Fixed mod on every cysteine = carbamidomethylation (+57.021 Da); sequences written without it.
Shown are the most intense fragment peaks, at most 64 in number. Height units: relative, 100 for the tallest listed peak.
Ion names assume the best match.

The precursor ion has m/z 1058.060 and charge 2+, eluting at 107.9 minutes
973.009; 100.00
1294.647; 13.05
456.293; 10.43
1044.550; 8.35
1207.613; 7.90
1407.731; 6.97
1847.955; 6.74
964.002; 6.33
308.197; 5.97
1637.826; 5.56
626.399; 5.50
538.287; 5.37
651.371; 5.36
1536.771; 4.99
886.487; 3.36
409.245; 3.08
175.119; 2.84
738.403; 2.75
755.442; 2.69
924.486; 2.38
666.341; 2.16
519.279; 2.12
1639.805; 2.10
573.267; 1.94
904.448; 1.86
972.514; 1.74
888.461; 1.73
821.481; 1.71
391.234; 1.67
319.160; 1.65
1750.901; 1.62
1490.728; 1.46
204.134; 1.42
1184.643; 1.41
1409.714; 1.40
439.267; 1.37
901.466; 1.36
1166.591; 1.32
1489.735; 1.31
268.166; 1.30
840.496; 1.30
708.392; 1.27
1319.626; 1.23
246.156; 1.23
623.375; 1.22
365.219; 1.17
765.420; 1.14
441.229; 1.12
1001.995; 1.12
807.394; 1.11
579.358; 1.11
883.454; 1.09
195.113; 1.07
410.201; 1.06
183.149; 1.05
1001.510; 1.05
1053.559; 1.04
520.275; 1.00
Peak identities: y1 +R 175.119, y2 +A 246.156, y4 +PL 456.293, y6 +GL 626.399, y7 +E 755.442, y8 +M 886.487, y10 +AS 1044.550, y11 +Y 1207.613, y12 +S 1294.647, y13 +L 1407.731, y14 +E 1536.771, y15 +T 1637.826, y16 +L 1750.901, y17 +P 1847.955, y17++ 924.486, y18++ +P 973.009, b3 +VAP 268.166, b4 +P 365.219, b7 +LTE 708.392, b8 +L 821.481, b14 1489.735, y4-NH3 439.267, y18-H2O++ 964.002, b10-H2O 1053.559, int PP 195.113, int PPL 308.197, int PPLT 409.245, int PPLTE 538.287, int PPLTEL 651.371, b14 M+1 1490.728
Likeliest peptide: VAPPLTELSYASMEGLPLAR (prob. 99%)
Modifications: none
Formula: C95H155N23O29S
Monoisotopic mass: 2114.1082 Da
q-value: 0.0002
Protein: Sulfate adenylyltransferase subunit 1 (cysN, A0ABX6EK62)
Measured neutral mass: 2114.105 Da
Stretches of unproven order: V1-A2, A11-S12, G15-L16, P17-L18

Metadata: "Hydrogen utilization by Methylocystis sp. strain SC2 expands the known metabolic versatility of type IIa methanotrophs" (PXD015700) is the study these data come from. Species sampled: Methylocystis hydrogenophila. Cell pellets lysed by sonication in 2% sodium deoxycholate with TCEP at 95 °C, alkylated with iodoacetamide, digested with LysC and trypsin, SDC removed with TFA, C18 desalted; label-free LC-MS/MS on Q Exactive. Experimental condition: strain: SC2; material: cells. Protease used: trypsin. Mass spectrometer used: Q Exactive.